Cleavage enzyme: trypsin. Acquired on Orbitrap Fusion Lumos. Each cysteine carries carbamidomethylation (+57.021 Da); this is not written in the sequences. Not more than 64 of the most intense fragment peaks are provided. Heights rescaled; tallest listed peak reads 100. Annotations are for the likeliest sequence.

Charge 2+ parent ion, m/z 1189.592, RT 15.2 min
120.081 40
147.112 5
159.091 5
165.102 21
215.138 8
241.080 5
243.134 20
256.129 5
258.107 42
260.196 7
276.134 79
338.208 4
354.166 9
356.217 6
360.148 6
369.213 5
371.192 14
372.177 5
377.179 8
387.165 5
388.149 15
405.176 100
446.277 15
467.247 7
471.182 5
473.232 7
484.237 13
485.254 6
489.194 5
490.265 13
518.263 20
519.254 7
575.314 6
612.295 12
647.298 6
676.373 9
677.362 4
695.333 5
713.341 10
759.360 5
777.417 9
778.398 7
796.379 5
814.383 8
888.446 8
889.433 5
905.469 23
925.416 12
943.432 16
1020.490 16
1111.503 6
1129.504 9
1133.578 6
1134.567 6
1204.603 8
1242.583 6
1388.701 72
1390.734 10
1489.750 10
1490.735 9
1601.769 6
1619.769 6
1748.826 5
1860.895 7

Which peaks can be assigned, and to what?
147.112: y_1+ +K, 260.196: y_2+ +I, 446.277: y_3+ +W, 575.314: y_4+ +E, 676.373: y_5+ +T, 777.417: y_6+ +T, 905.469: y_7+ +Q, 1020.490: y_8+ +D, 1133.578: y_9+ +L, 1204.603: y_10+ +A, 1388.701: y_12+ +PS, 1489.750: y_13+ +T, 1860.895: y_16+ +LEE, 276.134: b_2+ +FQ, 405.176: b_3+ +E, 518.263: b_4+ +I, 889.433: b_7+ +LEE, 1601.769: b_14+, 888.446: y_7-NH3+, 387.165: b_3-H2O+, 388.149: b_3-NH3+, 377.179: a_3+, 490.265: a_4+, 215.138: internal EI-CO, 243.134: internal EI, 256.129: internal PSA, 258.107: internal QE, 338.208: internal EIL-H2O, 354.166: internal LEE-H2O, 356.217: internal EIL, 369.213: internal PSAL, 371.192: internal QEI, 372.177: internal LEE, 484.237: internal PSALD, 612.295: internal PSALDQ, 120.081: F immonium, 159.091: W immonium

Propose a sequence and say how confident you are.
FQEILEETPSALDQTTEWIK
Estimated probability: 99%
Could also be: none in contention

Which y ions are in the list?
y1, y2, y3, y4, y5, y6, y7, y8, y9, y10, y12, y13 and y16.

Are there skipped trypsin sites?
Missed sites: 0.